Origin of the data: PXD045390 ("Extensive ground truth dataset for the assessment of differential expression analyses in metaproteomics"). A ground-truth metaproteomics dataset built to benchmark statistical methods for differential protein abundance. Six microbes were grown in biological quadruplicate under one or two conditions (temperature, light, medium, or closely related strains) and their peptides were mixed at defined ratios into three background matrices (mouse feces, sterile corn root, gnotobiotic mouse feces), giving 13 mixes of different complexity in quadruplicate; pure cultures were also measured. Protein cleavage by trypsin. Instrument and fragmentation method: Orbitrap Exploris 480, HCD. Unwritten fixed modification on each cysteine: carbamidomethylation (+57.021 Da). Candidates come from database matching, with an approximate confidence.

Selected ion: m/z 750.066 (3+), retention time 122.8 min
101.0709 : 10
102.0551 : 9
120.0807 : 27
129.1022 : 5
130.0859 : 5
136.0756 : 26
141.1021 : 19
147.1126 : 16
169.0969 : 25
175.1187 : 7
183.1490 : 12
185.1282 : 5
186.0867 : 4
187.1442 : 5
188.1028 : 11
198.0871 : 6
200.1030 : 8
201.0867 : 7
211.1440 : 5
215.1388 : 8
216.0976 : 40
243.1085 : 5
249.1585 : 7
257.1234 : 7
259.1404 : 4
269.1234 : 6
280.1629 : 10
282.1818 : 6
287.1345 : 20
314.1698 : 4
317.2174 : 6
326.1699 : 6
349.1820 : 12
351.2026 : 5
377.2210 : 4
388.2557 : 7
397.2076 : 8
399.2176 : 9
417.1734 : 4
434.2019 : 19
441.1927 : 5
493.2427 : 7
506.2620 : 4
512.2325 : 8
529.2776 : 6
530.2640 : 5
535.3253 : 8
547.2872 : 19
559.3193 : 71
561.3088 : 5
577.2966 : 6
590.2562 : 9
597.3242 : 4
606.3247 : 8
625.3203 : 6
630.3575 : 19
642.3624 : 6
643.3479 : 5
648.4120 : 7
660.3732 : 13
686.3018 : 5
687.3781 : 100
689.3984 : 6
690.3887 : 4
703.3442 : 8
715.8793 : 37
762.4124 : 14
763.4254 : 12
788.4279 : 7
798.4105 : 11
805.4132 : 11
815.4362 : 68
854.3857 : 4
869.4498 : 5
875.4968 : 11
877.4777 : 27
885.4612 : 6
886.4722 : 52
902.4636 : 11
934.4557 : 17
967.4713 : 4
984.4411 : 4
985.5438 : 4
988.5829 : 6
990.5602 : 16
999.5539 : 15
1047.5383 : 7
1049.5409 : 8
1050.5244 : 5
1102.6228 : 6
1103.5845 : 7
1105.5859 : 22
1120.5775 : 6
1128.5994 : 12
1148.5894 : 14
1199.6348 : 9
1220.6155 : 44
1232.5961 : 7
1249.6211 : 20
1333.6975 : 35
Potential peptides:
1. NTAFLIQNFAELAQGAPISSR - 99%
PTMs: none
Chemical formula: C100H158N28O31
Cleavages seen: 17 of 20
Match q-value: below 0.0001
Taxon: Rhizobium johnstonii
Neutral mass: 2247.176 Da
Annotated peaks: 175.1187 [y1 +R], 349.1820 [y3 +SS], 559.3193 [y5 +PI], 280.1629 [y5^2+], 630.3575 [y6 +A], 687.3781 [y7 +G], 815.4362 [y8 +Q], 886.4722 [y9 +A], 999.5539 [y10 +L], 1128.5994 [y11 +E], 1199.6348 [y12 +A], 216.0976 [b2 +NT], 287.1345 [b3 +A], 434.2019 [b4 +F], 547.2872 [b5 +L], 660.3732 [b6 +I], 788.4279 [b7 +Q], 902.4636 [b8 +N], 1049.5409 [b9 +F], 1120.5775 [b10 +A], 1249.6211 [b11 +E], 798.4105 [y8-17], 399.2176 [y8-18^2+], 869.4498 [y9-17], 198.0871 [b2-18], 269.1234 [b3-18], 417.1734 [b4-17], 529.2776 [b5-18], 530.2640 [b5-17], 642.3624 [b6-18], 643.3479 [b6-17], 1232.5961 [b11-17], 188.1028 [a2], 259.1404 [a3], 141.1021 [internal AP-28], 169.0969 [internal AP], 183.1490 [internal PI-28], 185.1282 [internal LA], 186.0867 [internal QG], 200.1030 [internal AQ], 201.0867 [internal AE], 211.1440 [internal PI], 243.1085 [internal QN], 257.1234 [internal AQG], 282.1818 [internal API], 314.1698 [internal AEL], 101.0709 [imm Q], 102.0551 [imm E], 120.0807 [imm F]